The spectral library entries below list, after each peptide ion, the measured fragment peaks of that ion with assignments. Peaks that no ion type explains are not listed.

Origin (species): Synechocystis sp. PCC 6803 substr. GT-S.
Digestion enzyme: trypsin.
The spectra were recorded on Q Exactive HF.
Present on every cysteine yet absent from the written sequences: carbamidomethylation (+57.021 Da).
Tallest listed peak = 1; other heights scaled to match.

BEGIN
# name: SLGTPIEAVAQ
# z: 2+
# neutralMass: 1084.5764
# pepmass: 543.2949
peak_mz | Relative intensity | Ion
:-: | :-: | :-:
84.045 | 0.088 | imm E-H2O
86.097 | 0.213 | imm L/I
101.071 | 0.068 | imm Q
130.050 | 0.306 | y1-NH3
147.076 | 1.000 | y1
173.128 | 0.422 | a2
201.087 | 0.182 | y2-NH3
201.123 | 0.270 | b2
218.113 | 0.665 | y2
258.144 | 0.112 | b3
314.170 | 0.052 | internal IEA
340.187 | 0.147 | internal PIE
341.185 | 0.055 | b4-H2O
359.191 | 0.108 | b4
411.223 | 0.249 | internal PIEA
510.293 | 0.158 | internal PIEAV
581.332 | 0.084 | internal PIEAVA
680.359 | 0.121 | b7-H2O
727.398 | 0.072 | y7
751.399 | 0.090 | b8-H2O
850.461 | 0.065 | b9-H2O
END
Confidence: 0.99

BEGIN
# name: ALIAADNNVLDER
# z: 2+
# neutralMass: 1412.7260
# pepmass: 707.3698
peak_mz | Relative intensity | Ion
:-: | :-: | :-:
115.087 | 0.029 | internal AA-CO
143.081 | 0.029 | internal AA
157.133 | 0.457 | a2
175.119 | 0.138 | y1
185.128 | 1.000 | b2
199.180 | 0.040 | internal LI-CO
214.118 | 0.057 | internal NV
227.176 | 0.033 | internal LI
256.165 | 0.135 | internal IAA
298.212 | 0.600 | b3
304.161 | 0.440 | y2
327.203 | 0.170 | internal NVL
341.254 | 0.063 | a4
369.249 | 0.201 | b4
371.191 | 0.040 | internal IAAD
412.290 | 0.039 | a5
419.189 | 0.189 | y3
440.286 | 0.058 | b5
523.246 | 0.040 | y9²⁺
532.273 | 0.275 | y4
558.770 | 0.057 | y10²⁺
615.306 | 0.068 | y11²⁺
631.346 | 0.098 | y5
745.384 | 0.117 | y6
859.428 | 0.282 | y7
957.422 | 0.042 | y8-NH3
974.453 | 0.582 | y8
1028.461 | 0.052 | y9-NH3
1045.491 | 0.855 | y9
1099.499 | 0.064 | y10-NH3
1116.528 | 0.949 | y10
1229.613 | 0.172 | y11
END
Confidence: 0.99

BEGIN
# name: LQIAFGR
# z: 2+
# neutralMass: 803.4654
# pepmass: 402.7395
peak_mz | Relative intensity | Ion
:-: | :-: | :-:
86.097 | 1.000 | imm L/I
101.071 | 0.017 | imm Q
112.087 | 0.021 | imm R-NH3
120.081 | 0.048 | imm F
158.092 | 0.013 | y1-NH3
175.119 | 0.111 | y1
214.155 | 0.051 | a2
215.112 | 0.013 | y2-NH3
225.123 | 0.169 | b2-NH3
232.141 | 0.069 | y2
242.150 | 0.543 | b2
355.233 | 0.015 | b3
362.182 | 0.048 | y3-NH3
379.207 | 0.118 | y3
450.245 | 0.388 | y4
563.329 | 0.871 | y5
674.360 | 0.155 | y6-NH3
691.386 | 0.044 | y6
END
Confidence: 0.99

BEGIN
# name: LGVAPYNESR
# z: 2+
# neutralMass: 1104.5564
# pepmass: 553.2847
peak_mz | Relative intensity | Ion
:-: | :-: | :-:
157.096 | 0.022 | internal GV
171.112 | 0.099 | b2
175.118 | 0.027 | y1
228.134 | 0.083 | internal GVA
262.151 | 0.022 | y2
270.181 | 0.335 | b3
313.222 | 0.110 | a4
341.217 | 0.118 | b4
383.180 | 0.223 | y6²⁺
418.698 | 0.160 | y7²⁺
544.279 | 0.033 | precursor-H2O²⁺
668.300 | 0.029 | y5
765.351 | 1.000 | y6
836.388 | 0.319 | y7
992.474 | 0.109 | y9
END
Confidence: 0.99

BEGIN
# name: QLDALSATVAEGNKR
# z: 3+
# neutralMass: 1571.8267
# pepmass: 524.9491
peak_mz | Relative intensity | Ion
:-: | :-: | :-:
175.119 | 0.563 | y1
214.155 | 0.319 | a2
225.122 | 0.166 | b2-NH3
337.681 | 0.219 | y6²⁺
340.149 | 0.396 | b3-NH3
411.187 | 0.213 | b4-NH3
437.740 | 0.241 | y8²⁺
473.261 | 0.159 | y9²⁺
474.278 | 0.273 | y4
516.775 | 0.691 | y10²⁺
518.945 | 0.629 | precursor-H2O³⁺
573.316 | 0.242 | y11²⁺
603.321 | 0.420 | y5
608.834 | 0.150 | y12²⁺
666.351 | 0.315 | y13²⁺
674.357 | 1.000 | y6
782.402 | 0.181 | b8-H2O
874.471 | 0.231 | y8
1032.546 | 0.164 | y10
END
Confidence: 0.99

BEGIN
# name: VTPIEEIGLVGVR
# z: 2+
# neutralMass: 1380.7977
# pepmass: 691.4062
peak_mz | Relative intensity | Ion
:-: | :-: | :-:
173.128 | 0.140 | a2
175.119 | 0.088 | y1
201.123 | 0.118 | b2
331.210 | 0.062 | y3
340.187 | 0.083 | internal PIE
469.228 | 0.112 | internal PIEE
582.312 | 0.066 | internal PIEEI
591.348 | 1.000 | y11²⁺
600.385 | 0.229 | y6
641.875 | 0.077 | y12²⁺
682.399 | 0.070 | precursor-H2O²⁺
713.465 | 0.110 | y7
842.515 | 0.139 | y8
971.551 | 0.374 | y9
1084.636 | 0.071 | y10
END
Confidence: 0.99